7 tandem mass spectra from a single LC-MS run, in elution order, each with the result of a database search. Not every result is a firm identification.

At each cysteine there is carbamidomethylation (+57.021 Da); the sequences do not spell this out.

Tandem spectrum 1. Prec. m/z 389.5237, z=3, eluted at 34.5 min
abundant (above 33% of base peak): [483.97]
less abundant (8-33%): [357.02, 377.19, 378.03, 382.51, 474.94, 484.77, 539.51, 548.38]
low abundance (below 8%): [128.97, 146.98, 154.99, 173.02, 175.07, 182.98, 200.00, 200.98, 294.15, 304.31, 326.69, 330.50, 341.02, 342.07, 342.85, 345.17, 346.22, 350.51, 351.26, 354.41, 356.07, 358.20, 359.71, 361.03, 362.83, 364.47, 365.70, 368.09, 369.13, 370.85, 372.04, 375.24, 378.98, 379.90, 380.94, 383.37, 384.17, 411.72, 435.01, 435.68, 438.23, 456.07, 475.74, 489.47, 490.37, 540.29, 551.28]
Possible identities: no confident match
Precursor neutral mass: 1165.549 Da

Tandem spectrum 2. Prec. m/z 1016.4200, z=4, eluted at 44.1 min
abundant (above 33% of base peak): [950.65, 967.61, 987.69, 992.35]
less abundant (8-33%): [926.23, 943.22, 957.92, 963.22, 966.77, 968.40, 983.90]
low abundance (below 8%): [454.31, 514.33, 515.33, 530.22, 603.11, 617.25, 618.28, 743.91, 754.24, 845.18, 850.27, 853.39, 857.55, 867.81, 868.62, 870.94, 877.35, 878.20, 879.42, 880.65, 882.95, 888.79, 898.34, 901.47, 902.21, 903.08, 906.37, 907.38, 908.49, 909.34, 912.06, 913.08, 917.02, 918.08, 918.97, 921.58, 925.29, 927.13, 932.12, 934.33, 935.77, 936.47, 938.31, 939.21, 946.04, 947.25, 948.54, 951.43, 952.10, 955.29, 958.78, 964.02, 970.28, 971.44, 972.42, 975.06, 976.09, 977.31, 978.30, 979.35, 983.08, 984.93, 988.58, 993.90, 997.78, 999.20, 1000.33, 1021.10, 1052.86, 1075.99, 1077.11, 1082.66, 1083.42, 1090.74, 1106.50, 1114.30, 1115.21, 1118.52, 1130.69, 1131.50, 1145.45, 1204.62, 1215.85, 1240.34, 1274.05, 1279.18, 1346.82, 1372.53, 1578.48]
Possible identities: unknown
Precursor neutral mass: 4061.651 Da

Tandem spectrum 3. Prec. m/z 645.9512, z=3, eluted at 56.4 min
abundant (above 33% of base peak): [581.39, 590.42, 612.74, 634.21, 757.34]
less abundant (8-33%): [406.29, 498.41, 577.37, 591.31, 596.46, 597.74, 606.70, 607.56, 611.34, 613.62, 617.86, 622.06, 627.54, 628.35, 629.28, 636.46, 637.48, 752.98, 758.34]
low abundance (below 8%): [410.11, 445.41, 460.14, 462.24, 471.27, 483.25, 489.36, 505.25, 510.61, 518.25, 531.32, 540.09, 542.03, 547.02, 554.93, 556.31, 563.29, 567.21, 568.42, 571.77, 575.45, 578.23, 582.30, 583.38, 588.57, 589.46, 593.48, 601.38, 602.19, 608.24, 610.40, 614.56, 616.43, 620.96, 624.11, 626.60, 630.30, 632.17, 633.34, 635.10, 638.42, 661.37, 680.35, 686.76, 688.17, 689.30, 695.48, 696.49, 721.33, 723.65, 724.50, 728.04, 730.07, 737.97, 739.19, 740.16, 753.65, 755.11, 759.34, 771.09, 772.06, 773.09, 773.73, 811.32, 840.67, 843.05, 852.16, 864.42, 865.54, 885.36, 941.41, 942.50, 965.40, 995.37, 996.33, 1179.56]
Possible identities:
#1 MGPSSSPIPSPSPS[Phospho]PTDSK (confidence 0.40)
#2 MGPSSSPIPSPSPSPTDS[Phospho]K (confidence 0.35)
#3 MGPSSSPIPSPSPSPT[Phospho]DSK (confidence 0.15)
The site of the modification is ambiguous.
Precursor neutral mass: 1934.832 Da
Fragment assignments for the leading candidate:
- 590.42: y11++
- 581.39: y11-H2O++
- 757.34: b8
- 758.34: b8 iso1
- 498.41: y9++
- 597.74: y12-H3PO4++
- 406.29: y7++
- 941.41: b10
- 811.32: y7
- 995.37: y9
- 460.14: b5
- 1179.56: y11
- 942.50: b10 iso1
- 996.33: y9 iso1

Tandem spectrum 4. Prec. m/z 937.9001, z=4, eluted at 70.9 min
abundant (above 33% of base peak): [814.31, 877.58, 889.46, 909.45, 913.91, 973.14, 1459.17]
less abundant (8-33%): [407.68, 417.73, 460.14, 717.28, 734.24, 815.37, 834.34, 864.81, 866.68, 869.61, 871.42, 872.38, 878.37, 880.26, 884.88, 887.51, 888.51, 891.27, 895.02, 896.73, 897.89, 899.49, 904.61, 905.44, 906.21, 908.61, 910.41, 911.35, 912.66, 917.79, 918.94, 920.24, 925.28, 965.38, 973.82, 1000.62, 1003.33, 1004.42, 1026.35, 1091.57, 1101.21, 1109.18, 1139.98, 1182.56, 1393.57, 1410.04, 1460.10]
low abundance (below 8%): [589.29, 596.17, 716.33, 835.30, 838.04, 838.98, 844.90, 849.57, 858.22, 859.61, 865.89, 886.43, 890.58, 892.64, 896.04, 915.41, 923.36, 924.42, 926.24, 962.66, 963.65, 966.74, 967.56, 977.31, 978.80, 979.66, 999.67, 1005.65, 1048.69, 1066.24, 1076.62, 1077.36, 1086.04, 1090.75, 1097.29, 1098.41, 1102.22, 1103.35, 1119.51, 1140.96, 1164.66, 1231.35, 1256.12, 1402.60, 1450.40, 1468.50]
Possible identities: unassigned
Precursor neutral mass: 3747.571 Da

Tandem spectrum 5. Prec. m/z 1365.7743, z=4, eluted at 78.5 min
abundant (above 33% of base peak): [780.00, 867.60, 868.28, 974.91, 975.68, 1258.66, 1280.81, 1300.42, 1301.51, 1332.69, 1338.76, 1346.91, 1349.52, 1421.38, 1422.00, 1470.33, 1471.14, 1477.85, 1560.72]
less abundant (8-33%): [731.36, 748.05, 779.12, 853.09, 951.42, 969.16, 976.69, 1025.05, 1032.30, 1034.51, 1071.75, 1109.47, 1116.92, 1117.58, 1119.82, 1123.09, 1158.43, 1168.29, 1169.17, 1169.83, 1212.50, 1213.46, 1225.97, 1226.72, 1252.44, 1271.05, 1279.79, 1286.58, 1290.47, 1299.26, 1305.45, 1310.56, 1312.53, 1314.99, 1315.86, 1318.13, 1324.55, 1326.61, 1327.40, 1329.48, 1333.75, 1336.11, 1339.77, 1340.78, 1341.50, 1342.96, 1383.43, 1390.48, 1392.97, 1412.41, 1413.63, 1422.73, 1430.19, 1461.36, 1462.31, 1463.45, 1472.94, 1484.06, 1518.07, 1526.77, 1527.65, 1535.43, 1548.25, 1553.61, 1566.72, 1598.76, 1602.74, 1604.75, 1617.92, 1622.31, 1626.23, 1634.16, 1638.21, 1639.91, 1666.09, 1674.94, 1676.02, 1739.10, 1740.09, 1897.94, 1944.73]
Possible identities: no confident match
Precursor neutral mass: 5459.068 Da

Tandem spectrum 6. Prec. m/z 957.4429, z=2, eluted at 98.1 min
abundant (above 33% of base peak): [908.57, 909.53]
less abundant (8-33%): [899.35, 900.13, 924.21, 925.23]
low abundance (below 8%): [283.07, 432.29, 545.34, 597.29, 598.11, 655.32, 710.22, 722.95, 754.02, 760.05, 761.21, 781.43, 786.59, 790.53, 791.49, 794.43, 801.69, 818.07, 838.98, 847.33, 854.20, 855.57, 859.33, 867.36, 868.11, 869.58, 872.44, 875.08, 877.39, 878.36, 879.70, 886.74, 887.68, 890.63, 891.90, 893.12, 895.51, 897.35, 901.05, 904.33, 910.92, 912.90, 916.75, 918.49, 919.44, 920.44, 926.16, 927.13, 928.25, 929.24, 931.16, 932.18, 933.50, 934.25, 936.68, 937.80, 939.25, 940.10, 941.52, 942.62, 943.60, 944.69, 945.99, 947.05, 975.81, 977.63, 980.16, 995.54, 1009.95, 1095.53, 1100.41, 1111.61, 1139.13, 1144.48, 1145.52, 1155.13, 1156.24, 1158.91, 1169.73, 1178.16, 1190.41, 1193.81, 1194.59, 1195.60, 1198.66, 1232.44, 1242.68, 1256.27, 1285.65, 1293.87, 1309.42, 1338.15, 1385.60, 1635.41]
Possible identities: not identified
Precursor neutral mass: 1912.871 Da

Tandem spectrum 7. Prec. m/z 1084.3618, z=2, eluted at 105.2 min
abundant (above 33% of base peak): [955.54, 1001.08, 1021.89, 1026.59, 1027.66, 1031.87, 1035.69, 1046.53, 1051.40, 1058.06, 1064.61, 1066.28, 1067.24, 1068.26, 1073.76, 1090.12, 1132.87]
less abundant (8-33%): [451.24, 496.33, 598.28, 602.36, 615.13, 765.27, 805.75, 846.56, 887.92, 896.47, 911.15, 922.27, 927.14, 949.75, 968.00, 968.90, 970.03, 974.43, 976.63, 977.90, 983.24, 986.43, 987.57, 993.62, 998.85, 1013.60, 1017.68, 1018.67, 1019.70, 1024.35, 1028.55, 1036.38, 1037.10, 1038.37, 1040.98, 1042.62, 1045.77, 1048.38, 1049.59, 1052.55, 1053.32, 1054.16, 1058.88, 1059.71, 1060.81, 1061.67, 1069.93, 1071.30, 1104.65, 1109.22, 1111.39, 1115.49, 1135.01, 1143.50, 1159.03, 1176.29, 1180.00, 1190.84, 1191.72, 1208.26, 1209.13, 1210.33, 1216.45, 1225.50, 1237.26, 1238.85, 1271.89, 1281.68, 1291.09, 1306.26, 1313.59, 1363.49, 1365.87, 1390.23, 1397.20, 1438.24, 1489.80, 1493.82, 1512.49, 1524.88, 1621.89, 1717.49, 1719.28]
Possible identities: unassigned
Precursor neutral mass: 2166.709 Da

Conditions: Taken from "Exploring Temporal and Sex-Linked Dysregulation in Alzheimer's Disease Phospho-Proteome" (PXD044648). Sample organism: Mus musculus. Recorded for this sample: material: hippocampus; time: 9 months of age; extract: TiO2-enriched phosphopeptides. The digestion used trypsin. How were the spectra acquired? On LTQ Orbitrap Elite, using CID. Fragment masses are of low resolution, good to about 0.5 m/z.